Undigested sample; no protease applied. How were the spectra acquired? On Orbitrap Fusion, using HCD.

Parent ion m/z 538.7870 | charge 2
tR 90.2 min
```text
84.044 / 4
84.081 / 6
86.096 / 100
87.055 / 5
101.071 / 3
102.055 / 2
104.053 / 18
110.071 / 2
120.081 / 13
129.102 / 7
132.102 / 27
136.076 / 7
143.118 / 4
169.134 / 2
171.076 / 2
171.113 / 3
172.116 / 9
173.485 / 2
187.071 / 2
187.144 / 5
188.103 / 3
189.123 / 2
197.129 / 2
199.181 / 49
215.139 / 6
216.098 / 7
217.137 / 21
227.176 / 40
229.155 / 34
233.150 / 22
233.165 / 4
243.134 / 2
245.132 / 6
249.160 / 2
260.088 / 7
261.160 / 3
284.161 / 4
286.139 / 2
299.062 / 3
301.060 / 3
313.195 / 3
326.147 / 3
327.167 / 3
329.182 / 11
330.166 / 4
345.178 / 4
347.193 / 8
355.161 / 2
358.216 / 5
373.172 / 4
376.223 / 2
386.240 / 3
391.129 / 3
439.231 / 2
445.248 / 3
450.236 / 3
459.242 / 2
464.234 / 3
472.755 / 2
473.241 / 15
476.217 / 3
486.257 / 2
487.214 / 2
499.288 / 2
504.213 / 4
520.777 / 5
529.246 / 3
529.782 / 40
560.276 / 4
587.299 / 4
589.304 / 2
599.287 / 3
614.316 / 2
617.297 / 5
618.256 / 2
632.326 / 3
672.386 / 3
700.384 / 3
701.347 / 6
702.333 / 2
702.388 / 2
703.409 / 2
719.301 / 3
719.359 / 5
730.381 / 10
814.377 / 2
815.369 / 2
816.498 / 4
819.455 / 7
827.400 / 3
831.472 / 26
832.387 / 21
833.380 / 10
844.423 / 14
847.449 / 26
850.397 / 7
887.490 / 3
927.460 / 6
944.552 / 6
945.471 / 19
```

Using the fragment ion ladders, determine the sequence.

Precursor (2+) at m/z 538.7870: neutral mass 1075.559 Da.

Reading from the C-terminal end, the y series starts at water plus a proton (19.018):
y1 132.102: +113.084 = L/I
y2 233.150: +101.048 = T
y3 347.193: +114.043 = N
y ion 632.326: +285.133 = tentatively E + R, or V + W, order unknown
y ion 719.359: +87.033 = S
y ion 850.397: +131.038 = M
Gap between the last y ion and the whole peptide (MH+): 226.17 = a mass that would fit L/I + L/I

b series, reading in from the N-terminus, initial value a proton (1.007):
b2 227.176: +226.169 = a mass that would fit L/I + L/I
b3 358.216: +131.040 = M
b4 445.248: +87.032 = S
b5 560.276: +115.028 = D
b6 617.297: +57.021 = G
b7 730.381: +113.084 = L/I
b8 844.423: +114.042 = N
b9 945.471: +101.048 = T
Mass difference, last b ion to MH+ minus H2O: 113.09 = L/I

So far the sequence reads {226.169}MSDGLNTL, with masses in place of the unread parts. L stands for leucine or isoleucine, which have the same mass.

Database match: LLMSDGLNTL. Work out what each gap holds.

226.169: LL, 226.168 by calculation
Whole peptide: calculated 1075.558 Da, measured 1075.559.

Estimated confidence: secure, 99%
Identified fragments: 132.10 (y1) | 233.15 (y2) | 347.19 (y3) | 632.33 (y6) | 719.36 (y7) | 850.40 (y8) | 227.18 (b2) | 358.22 (b3) | 445.25 (b4) | 560.28 (b5) | 617.30 (b6) | 730.38 (b7) | 844.42 (b8) | 945.47 (b9) | 215.14 (y2-H2O) | 329.18 (y3-H2O) | 330.17 (y3-NH3) | 499.29 (y5-H2O) | 614.32 (y6-H2O) | 701.35 (y7-H2O) | 702.33 (y7-NH3) | 832.39 (y8-H2O) | 833.38 (y8-NH3) | 599.29 (b6-H2O) | 827.40 (b8-NH3) | 927.46 (b9-H2O) | 199.18 (a2) | 589.30 (a6) | 702.39 (a7) | 529.78 (prec-H2O++) | 143.12 (int GL-CO) | 171.11 (int GL) | 188.10 (int NT-CO) | 216.10 (int NT) | 260.09 (int SDG) | 286.14 (int DGL) | 373.17 (int SDGL) | 391.13 (int MSDG) | 86.10 (Imm-L/I) | 87.06 (Imm-N) | 104.05 (Imm-M)
Further peaks fit a co-eluting peptide: MLGERLFPL, charge 2, m/z 538.30; its peaks: 229.16 (y2) | 245.13 (b2) | 376.22 (y3) | 587.30 (b5) | 700.38 (b6) | 831.47 (y7) | 847.45 (b7) | 944.55 (y8)